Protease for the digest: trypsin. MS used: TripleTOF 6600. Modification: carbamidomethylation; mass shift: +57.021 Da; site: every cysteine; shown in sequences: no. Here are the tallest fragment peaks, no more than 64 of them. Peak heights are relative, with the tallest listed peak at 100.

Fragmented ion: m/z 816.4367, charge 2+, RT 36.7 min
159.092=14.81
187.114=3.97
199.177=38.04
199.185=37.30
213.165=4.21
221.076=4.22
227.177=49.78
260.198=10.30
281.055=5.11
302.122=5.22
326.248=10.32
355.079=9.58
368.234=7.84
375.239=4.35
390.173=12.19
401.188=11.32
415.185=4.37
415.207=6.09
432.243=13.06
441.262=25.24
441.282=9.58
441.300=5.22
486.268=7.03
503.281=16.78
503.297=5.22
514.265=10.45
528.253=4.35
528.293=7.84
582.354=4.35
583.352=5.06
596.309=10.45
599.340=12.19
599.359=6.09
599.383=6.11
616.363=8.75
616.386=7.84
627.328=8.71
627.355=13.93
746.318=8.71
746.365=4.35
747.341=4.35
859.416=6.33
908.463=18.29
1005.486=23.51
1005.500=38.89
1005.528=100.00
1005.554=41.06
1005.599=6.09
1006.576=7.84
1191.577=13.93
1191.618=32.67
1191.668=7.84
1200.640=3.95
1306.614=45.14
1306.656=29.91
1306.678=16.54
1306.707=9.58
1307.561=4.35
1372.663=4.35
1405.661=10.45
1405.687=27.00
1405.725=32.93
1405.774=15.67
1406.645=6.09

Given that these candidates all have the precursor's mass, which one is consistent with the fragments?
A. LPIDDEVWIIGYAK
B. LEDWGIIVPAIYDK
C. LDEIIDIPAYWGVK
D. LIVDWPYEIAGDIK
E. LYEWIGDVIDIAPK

D, that is, LIVDWPYEIAGDIK. Series b and y, matched ions: 0 for A, 0 for B, 0 for C, 16 for D and 0 for E.

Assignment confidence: firm
Interpreted peaks: 1005.528 -> y(9)+ | 227.177 -> b(2)+ | 1306.614 -> y(11)+ | 199.177 -> a(2)+ | 1191.618 -> y(10)+ | 1405.687 -> y(12)+ | 441.262 -> b(4)+ | 908.463 -> y(8)+ | 503.281 -> y(5)+ | 159.092 -> Imm-W | 627.355 -> b(5)+ | 432.243 -> y(4)+ | 599.340 -> y(6)-NH3+ | 401.188 -> internal VDW | 514.265 -> internal IVDW | 596.309 -> y(10)++ | 326.248 -> b(3)+ | 260.198 -> y(2)+ | 616.363 -> y(6)+ | 486.268 -> y(5)-NH3+ | 415.207 -> y(4)-NH3+ | 599.359 -> a(5)+ | 1372.663 -> b(12)+ | 1200.640 -> b(10)+